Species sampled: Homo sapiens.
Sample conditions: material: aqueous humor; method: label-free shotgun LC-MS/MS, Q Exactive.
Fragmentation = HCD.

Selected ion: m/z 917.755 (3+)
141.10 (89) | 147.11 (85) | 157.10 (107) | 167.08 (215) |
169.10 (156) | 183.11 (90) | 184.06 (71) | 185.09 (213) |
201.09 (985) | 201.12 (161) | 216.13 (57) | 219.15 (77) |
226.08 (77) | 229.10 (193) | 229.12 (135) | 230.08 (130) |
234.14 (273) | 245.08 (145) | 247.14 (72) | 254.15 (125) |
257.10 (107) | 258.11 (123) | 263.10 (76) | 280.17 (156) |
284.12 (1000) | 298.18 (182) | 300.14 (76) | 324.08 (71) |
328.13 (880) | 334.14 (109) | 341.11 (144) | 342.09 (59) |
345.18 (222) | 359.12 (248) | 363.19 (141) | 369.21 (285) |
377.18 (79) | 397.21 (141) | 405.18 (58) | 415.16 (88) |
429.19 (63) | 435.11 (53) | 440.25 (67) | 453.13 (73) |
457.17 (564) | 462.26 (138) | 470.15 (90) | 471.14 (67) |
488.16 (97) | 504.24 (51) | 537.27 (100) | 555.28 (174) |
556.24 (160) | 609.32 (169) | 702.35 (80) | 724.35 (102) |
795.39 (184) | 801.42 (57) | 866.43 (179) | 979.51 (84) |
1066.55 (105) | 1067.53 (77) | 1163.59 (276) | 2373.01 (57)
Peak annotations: y1 at 147.11 | y2-18 at 216.13 | y2 at 234.14 | y3-18 at 345.18 | y3 at 363.19 | y4 at 462.26 | y5 at 609.32 | y6 at 724.35 | y7 at 795.39 | y8 at 866.43 | y9 at 979.51 | y10 at 1066.55 | y11 at 1163.59
Likeliest peptide: C[Carbamidomethyl]IAEVENDEMPADLPSLAADFVESK picked at isotope +1 [90%]
PTMs: carbamidomethylation on C1; Calculated mass: 2749.2463 Da; Cleavages seen: 11 of 24; Protein match: Albumin (ALB, P02768); Protein positions: 313-337; Taxon: Homo sapiens; Precursor neutral mass: 2750.243 Da (M+1 peak); Residues whose order the peaks leave open: C1-L14